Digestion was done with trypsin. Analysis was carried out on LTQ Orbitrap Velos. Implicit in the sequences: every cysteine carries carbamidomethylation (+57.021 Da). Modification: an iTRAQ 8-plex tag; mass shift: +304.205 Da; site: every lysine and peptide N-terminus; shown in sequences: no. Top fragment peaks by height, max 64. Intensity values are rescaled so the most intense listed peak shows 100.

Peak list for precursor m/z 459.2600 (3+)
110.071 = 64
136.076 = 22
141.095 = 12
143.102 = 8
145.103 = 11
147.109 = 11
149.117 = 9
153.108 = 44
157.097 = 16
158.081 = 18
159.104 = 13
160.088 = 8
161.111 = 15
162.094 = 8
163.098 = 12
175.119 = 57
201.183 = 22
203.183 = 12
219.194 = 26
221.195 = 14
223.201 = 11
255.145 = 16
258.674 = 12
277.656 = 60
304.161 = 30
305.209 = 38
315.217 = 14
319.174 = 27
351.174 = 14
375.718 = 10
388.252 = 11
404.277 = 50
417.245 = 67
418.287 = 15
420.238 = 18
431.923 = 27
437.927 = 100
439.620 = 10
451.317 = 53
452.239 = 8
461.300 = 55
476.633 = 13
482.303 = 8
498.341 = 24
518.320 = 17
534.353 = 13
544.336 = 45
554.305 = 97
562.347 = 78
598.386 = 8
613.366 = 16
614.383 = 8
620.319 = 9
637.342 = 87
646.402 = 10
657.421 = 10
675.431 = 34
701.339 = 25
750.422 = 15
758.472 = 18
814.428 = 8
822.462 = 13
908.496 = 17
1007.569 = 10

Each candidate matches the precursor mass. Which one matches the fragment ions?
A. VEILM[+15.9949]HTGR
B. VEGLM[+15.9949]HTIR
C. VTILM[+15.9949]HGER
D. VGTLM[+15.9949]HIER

Candidate D, VGTLM[+15.9949]HIER.

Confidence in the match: 99%
Annotation: 437.93: p-CH4SO³⁺, 554.31: y4, 637.34: y5-CH4SO, 562.35: b3, 417.25: y3, 110.07: immonium H, 277.66: y4²⁺, 175.12: y1, 461.30: b2, 404.28: b1, 544.34: b3-H2O, 675.43: b4, 304.16: y2, 319.17: y5-CH4SO²⁺, 701.34: y5, 758.47: b5-CH4SO, 908.50: y8-CH4SO, 750.42: y6-CH4SO, 351.17: y5²⁺, 822.46: b5, 534.35: a3, 657.42: b4-H2O, 814.43: y6